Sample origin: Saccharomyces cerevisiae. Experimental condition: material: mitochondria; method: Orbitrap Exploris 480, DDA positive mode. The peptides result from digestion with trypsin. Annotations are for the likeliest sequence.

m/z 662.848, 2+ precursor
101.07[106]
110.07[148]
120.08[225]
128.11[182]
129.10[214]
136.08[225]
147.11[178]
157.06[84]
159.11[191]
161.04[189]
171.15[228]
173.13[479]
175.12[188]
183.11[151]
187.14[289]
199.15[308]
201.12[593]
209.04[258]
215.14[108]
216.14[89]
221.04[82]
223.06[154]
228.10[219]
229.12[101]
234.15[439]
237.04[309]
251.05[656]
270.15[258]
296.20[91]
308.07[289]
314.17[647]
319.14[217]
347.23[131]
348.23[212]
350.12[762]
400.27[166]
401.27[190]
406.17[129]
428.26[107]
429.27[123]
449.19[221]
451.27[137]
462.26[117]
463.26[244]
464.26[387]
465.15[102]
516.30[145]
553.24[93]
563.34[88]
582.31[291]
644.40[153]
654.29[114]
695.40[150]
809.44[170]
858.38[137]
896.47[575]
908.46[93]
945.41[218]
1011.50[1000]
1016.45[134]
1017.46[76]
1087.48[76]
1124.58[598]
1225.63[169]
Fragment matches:
immonium Y	136.08
a2	173.13
y1	175.12
b2-18	183.11
b2	201.12
b3-18	296.20
y3	451.27
y4	582.31
y5	695.40
y6	809.44
y7	896.47
y8	1011.50
y9	1124.58
y10	1225.63
Proposed sequence: VTIDSNIMYIR (confidence 99%)
Formula: C58H97N15O18S
Calculated mass: 1323.6857 Da
Share of listed intensity explained: 32%
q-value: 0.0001
Source protein: Vacuolar transporter chaperone 3 complex subunit 3 (VTC3, Q02725)
Protein's organism: Saccharomyces cerevisiae
Precursor neutral mass: 1323.681 Da
Order taken from the database: Y9-I10